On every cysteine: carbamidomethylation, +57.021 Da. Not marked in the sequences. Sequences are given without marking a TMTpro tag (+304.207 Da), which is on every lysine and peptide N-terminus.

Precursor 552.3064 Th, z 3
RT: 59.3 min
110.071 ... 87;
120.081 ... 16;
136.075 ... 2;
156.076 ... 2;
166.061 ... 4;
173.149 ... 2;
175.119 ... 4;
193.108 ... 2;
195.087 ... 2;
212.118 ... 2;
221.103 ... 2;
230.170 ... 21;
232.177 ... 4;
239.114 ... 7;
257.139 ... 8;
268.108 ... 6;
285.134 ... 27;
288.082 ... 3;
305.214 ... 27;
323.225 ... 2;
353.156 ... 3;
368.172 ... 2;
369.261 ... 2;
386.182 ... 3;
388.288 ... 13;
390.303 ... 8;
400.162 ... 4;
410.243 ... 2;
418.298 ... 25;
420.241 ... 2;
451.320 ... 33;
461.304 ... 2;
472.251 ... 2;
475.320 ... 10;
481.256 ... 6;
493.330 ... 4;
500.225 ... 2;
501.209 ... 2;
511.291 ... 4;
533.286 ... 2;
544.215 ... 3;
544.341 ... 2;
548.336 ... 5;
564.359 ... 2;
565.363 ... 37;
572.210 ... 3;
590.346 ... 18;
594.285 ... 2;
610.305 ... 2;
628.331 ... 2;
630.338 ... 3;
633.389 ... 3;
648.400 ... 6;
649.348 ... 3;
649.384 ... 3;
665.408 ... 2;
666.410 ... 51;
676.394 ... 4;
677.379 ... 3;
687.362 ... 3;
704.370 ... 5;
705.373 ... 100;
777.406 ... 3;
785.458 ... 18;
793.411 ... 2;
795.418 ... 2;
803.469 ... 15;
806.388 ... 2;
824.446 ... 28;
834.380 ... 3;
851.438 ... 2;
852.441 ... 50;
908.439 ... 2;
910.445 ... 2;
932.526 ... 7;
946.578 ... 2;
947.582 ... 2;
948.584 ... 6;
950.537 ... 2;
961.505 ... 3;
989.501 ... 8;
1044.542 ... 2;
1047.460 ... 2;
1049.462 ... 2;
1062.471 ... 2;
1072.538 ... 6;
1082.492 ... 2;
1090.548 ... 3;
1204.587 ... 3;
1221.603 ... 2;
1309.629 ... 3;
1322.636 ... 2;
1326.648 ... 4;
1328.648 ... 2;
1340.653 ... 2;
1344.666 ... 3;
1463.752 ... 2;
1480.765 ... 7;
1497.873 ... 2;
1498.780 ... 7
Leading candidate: LGN(deam)DFHTNK
Estimated confidence: 99%
Modifications: deamidation on N3 | Calculated monoisotopic mass: 1653.8972 Da | Mass error: +0.1 ppm | Matched intensity: 76% | Backbone bonds with an ion: 8 of 8 | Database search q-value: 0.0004 | Protein: Small ribosomal subunit protein eS17 (Rps17, P63276) | Residues: 24-32 | Protein's organism: Mus musculus | Order not fixed by the main ion series: none
Identified fragments:
m/z 451.320: y1
m/z 565.363: y2
m/z 666.410: y3
m/z 803.469: y4
m/z 950.537: y5
m/z 533.286: y6^2
m/z 418.298: b1
m/z 475.320: b2
m/z 590.346: b3
m/z 705.373: b4
m/z 852.441: b5
m/z 989.501: b6
m/z 1090.548: b7
m/z 1204.587: b8
m/z 548.336: y2-NH3
m/z 648.400: y3-H2O
m/z 649.384: y3-NH3
m/z 785.458: y4-H2O
m/z 932.526: y5-H2O
m/z 610.305: y8-H2O^2
m/z 687.362: b4-H2O
m/z 1072.538: b7-H2O
m/z 594.285: b8-NH3^2
m/z 390.303: a1
m/z 677.379: a4
m/z 824.446: a5
m/z 961.505: a6
m/z 221.103: int(HT-H2O)
m/z 239.114: int(HT)
m/z 257.139: int(FH-CO)
m/z 285.134: int(FH)
m/z 288.082: int(GN(deam)D)
m/z 353.156: int(HTN)
m/z 368.172: int(FHT-H2O)
m/z 386.182: int(FHT)
m/z 400.162: int(DFH)
m/z 500.225: int(FHTN)
m/z 501.209: int(DFHT)
m/z 110.071: immonium H
m/z 120.081: immonium F
m/z 305.214: intact tag

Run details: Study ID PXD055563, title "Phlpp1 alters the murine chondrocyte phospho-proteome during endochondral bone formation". The specimen is from Mus musculus. The sample: material: chondrocytes; extract: total protein (unenriched); fraction: 03. enzyme=trypsin. The spectra were recorded on Orbitrap Fusion Lumos.